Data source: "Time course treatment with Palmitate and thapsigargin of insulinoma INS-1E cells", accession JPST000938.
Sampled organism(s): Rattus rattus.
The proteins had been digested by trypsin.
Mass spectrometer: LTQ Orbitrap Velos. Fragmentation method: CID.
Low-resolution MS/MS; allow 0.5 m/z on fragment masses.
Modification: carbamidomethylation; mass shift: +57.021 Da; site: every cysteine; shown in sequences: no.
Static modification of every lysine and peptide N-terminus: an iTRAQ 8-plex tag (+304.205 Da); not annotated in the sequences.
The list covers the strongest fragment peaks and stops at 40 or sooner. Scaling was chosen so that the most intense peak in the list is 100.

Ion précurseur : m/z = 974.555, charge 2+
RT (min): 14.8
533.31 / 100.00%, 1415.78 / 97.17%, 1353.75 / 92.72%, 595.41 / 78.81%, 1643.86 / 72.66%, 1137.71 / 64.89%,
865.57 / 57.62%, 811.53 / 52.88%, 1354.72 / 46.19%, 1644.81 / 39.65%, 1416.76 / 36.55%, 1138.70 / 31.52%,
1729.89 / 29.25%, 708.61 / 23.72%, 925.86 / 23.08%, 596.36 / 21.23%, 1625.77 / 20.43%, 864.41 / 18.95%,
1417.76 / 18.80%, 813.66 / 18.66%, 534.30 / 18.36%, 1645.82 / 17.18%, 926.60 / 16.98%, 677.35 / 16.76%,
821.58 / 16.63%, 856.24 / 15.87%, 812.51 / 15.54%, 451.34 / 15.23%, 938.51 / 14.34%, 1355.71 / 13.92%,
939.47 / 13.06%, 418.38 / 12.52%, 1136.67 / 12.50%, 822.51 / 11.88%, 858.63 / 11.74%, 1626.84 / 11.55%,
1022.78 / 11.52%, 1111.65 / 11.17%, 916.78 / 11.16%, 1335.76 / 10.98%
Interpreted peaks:
| m/z | ion |
|---|---|
| 451.34 | y1 |
| 595.41 | y3 |
| 811.53 | y5 |
| 926.60 | y6 |
| 1415.78 | y8 |
| 708.61 | y8^2 |
| 418.38 | b1 |
| 533.31 | b2 |
| 1022.78 | b4 |
| 1137.71 | b5 |
| 1353.75 | b7 |
| 677.35 | b7^2 |
| 1335.76 | b7-18 |
| 534.30 | b2 iso1 |
| 596.36 | y3 iso1 |
| 812.51 | y5 iso1 |
| 1138.70 | b5 iso1 |
| 1354.72 | b7 iso1 |
| 1416.76 | y8 iso1 |
Proposed peptides:
- LDGKDTDGSK, very high, 99%
PTMs: only the fixed ones
Molecular formula: C62[13C]21H142N21[15N]3O28
Calculated monoisotopic mass: 1947.1041 Da
Share of listed intensity explained: 62%
Protein: 3'-5' exoribonuclease 1 (Eri1, Q5FVR4)
Position in protein: 39-48